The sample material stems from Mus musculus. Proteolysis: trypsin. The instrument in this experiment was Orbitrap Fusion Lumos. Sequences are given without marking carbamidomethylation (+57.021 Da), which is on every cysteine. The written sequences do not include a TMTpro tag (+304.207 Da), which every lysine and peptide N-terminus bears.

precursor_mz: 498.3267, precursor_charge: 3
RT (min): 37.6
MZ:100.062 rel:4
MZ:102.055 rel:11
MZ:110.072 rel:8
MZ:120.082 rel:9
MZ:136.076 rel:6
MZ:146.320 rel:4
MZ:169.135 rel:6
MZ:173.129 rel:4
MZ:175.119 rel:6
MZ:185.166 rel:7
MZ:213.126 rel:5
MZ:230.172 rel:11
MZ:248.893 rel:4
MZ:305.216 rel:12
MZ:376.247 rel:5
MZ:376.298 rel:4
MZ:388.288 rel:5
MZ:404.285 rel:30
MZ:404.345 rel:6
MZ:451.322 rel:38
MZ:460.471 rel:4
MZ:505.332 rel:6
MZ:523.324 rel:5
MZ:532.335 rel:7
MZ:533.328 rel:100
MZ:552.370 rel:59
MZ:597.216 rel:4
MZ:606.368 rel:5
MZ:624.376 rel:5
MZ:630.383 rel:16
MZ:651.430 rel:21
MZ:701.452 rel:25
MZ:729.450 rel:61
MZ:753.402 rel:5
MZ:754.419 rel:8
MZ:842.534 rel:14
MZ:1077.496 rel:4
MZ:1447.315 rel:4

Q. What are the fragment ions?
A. 102.055 [imm(E)]; 305.216 [cleaved tag]; 404.285 [b1]; 451.322 [y1]; 505.332 [a2]; 533.328 [b2]; 552.370 [y2]; 630.383 [b3]; 701.452 [a4]; 729.450 [b4]; 842.534 [b5]

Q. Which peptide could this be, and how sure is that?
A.
* VEPVLVTK: almost certain, 99%